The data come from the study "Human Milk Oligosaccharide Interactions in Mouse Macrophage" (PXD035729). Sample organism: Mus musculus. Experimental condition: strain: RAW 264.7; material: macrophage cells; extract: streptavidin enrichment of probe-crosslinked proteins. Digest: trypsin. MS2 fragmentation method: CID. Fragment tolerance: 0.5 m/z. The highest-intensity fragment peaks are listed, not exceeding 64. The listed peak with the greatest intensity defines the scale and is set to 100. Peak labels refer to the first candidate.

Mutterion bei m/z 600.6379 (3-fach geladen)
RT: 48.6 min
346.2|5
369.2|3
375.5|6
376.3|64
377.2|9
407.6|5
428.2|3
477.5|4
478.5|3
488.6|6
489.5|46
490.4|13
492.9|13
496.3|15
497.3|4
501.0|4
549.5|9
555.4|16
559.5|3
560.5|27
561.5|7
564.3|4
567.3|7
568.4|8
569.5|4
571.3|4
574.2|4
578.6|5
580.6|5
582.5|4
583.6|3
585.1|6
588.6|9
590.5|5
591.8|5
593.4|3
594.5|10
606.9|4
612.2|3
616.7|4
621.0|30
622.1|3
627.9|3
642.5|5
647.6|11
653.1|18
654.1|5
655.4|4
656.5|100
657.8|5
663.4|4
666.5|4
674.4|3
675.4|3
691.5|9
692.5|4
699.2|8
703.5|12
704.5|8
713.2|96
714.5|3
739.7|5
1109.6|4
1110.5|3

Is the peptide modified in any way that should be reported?
Yes, the peptide is modified: a TMT 6/10/11-plex tag on K15.

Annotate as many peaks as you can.
* 376.3 = y1
* 377.2 = y1 M+1
* 489.5 = y2
* 490.4 = y2 M+1
* 496.3 = b5
* 497.3 = b5 M+1
* 555.4 = b11^2
* 560.5 = y3
* 561.5 = y3 M+1
* 593.4 = b6
* 621.0 = b12^2
* 647.6 = b13-H2O^2
* 653.1 = y10^2
* 656.5 = b13^2
* 691.5 = y4
* 692.5 = y4 M+1
* 713.2 = b14^2
* 1109.6 = b11
* 1110.5 = b11 M+1

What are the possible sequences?
AGHMVPSDQGEMALK[+229.1629], probability 0.99

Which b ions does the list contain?
b5, b6, b11, b12, b13 and b14.

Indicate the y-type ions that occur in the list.
y1, y2, y3, y4 and y10.

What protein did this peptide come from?
Retinoid-inducible serine carboxypeptidase (Scpep1, Q920A5), residues 429 to 443.